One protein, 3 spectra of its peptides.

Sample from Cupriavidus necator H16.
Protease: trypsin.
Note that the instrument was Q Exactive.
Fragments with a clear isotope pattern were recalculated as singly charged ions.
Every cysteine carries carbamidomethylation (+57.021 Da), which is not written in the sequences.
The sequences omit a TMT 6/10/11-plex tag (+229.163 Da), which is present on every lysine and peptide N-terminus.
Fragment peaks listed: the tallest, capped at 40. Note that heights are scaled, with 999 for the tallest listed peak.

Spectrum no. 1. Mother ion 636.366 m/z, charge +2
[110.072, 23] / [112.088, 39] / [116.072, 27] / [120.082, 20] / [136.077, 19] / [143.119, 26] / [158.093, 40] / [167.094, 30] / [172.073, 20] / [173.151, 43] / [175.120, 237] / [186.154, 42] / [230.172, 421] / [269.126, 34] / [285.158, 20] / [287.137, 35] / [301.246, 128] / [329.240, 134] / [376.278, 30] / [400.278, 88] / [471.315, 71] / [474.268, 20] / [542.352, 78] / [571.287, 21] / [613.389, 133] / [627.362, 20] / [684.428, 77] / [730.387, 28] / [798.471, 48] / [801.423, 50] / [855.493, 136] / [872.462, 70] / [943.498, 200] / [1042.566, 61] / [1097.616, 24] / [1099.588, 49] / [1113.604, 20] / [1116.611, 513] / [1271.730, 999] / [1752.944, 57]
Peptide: VAAAAANGIER
Estimated confidence: 0.99
Next best: none close
Fragment matches: 112.09 imm(R-NH3), 158.09 y1-NH3, 175.12 y1, 230.17 whole tag, 285.16 internal NGI, 287.14 y2-NH3, 301.25 a1, 329.24 b1, 400.28 b2, 471.32 b3, 474.27 y4, 542.35 b4, 571.29 y5-NH3, 613.39 b5, 627.36 precursor-H2O++, 684.43 b6, 730.39 y7, 798.47 b7, 801.42 y8, 855.49 b8, 872.46 y9, 943.50 y10, 1097.62 b10, 1271.73 precursor

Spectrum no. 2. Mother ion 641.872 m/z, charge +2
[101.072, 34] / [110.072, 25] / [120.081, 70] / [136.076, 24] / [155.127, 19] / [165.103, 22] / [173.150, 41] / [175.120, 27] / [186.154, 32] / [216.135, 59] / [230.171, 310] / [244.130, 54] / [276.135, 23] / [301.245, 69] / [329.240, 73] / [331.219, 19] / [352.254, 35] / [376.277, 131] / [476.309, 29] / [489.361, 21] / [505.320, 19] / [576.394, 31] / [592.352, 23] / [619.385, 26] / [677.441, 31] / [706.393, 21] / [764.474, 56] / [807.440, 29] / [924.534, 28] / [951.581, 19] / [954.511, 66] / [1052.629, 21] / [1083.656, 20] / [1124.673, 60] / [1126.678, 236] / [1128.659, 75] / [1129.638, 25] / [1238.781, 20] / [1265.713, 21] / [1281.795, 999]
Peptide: VFTNSEK
Estimated confidence: 0.99
Next best: none close
Fragment matches: 120.08 imm(F), 230.17 whole tag, 301.25 a1, 329.24 b1, 376.28 y1, 476.31 b2, 505.32 y2, 592.35 y3, 706.39 y4, 807.44 y5, 954.51 y6

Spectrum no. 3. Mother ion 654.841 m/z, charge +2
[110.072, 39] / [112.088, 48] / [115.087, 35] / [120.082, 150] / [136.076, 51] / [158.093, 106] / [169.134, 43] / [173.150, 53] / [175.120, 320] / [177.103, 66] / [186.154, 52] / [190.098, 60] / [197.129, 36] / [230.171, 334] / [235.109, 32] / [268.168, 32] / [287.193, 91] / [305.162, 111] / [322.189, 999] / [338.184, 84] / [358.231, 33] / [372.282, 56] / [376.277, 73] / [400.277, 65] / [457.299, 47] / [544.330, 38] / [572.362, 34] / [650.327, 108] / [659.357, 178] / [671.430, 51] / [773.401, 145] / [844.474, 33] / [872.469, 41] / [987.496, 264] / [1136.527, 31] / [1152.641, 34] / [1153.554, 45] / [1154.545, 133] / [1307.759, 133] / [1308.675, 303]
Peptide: GLGSDNVDFR
Estimated confidence: 0.99
Next best: none close
Fragment matches: 112.09 imm(R-NH3), 120.08 imm(F), 158.09 y1-NH3, 175.12 y1, 230.17 whole tag, 287.19 b1, 305.16 y2-NH3, 322.19 y2, 372.28 a2, 400.28 b2, 457.30 b3, 544.33 b4, 650.33 y5, 659.36 b5, 773.40 b6, 844.47 a7, 872.47 b7, 987.50 b8, 1308.68 precursor

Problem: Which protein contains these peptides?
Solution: NADH-quinone oxidoreductase (nuoG, Q0KCS4).

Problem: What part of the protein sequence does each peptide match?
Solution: VFTNSEK (72-78), GLGSDNVDFR (335-344), VAAAAANGIER (668-678).

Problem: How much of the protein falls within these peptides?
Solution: Sequence coverage: 28/788 residues, 4%.